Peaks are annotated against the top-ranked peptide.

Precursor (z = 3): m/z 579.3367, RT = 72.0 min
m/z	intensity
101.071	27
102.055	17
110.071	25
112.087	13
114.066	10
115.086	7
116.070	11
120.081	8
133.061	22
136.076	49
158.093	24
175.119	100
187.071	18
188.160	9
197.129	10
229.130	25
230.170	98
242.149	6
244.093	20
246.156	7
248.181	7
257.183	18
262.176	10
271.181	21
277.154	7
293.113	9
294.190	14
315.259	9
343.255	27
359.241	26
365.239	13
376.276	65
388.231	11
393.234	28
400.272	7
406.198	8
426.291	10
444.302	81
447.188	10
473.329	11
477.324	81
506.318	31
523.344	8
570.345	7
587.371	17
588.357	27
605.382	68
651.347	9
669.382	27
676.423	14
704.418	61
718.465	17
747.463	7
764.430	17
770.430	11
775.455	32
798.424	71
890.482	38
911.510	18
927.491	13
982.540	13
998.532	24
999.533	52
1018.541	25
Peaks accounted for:
230.17: intact tag
477.32: y2+
444.30: b2+
605.38: y3+
376.28: y1+
704.42: b4+
136.08: imm Y
890.48: b6+
775.46: b5+
588.36: y3-NH3+
101.07: imm Q
343.26: b1+
1018.54: b7+
587.37: y3-H2O+
718.47: y4+
676.42: a4+
294.19: y3-H2O++
447.19: internal PYAD
426.29: b2-H2O+
315.26: a1+
523.34: b3-H2O+
747.46: a5+
Best candidate: [+229.1629]-LTPYADQLQTK[+229.1629] (99%)
Modified residues: a TMT 6/10/11-plex tag on the N-terminus and a TMT 6/10/11-plex tag on K11
Chemical formula: C73[13C]8H132N16[15N]2O23
Calculated mass: 1734.9922 Da
Precursor error: -2.2 ppm
From protein: Apolipoprotein A-IV (APOA4, Q32PJ2)
Location: 201-211
Measured neutral mass: 1734.988 Da
Residues whose order the peaks leave open: P3-Y4
Likely also present: [+229.1629]-YLYEIAR, charge 2, m/z 578.83; its peaks: y1+ 175.12, y2+ 246.16, y3+ 359.24, b2+ 506.32, y5+ 651.35, b3+ 669.38, y6+ 764.43, b4+ 798.42, b5+ 911.51, b6+ 982.54

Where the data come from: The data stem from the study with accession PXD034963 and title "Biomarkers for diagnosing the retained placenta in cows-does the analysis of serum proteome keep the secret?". Species of origin: Bos taurus. The digestion used trypsin. Instrument for these spectra: Q Exactive.